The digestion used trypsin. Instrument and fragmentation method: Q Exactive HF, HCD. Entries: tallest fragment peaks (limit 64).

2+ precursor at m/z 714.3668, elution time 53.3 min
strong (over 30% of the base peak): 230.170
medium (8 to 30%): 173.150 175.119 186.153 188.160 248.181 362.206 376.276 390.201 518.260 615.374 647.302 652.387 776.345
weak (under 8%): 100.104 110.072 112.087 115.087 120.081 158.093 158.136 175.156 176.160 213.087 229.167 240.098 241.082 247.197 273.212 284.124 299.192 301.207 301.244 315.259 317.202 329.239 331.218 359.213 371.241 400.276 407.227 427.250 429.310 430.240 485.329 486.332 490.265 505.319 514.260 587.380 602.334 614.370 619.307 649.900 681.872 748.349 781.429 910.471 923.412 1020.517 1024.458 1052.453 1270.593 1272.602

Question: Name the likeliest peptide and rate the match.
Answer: [TMT6plex]-C[Carbamidomethyl]QEEFEK[TMT6plex]
Assignment confidence: 99%

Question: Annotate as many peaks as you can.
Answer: 120.081: F immonium, 230.170: intact tag, 362.206: a1, 376.276: y1, 390.201: b1, 490.265: a2, 505.319: y2, 518.260: b2, 619.307: a3, 647.302: b3, 652.387: y3, 748.349: a4, 776.345: b4, 781.429: y4, 910.471: y5, 923.412: b5, 1020.517: y6-H2O, 1024.458: a6, 1052.453: b6

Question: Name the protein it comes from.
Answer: MIF4G domain-containing protein (EMIHUDRAFT_448761, R1E135), residues 381 to 387 (shared; other genes: 2).

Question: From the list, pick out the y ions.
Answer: y1, y2, y3, y4 and y5.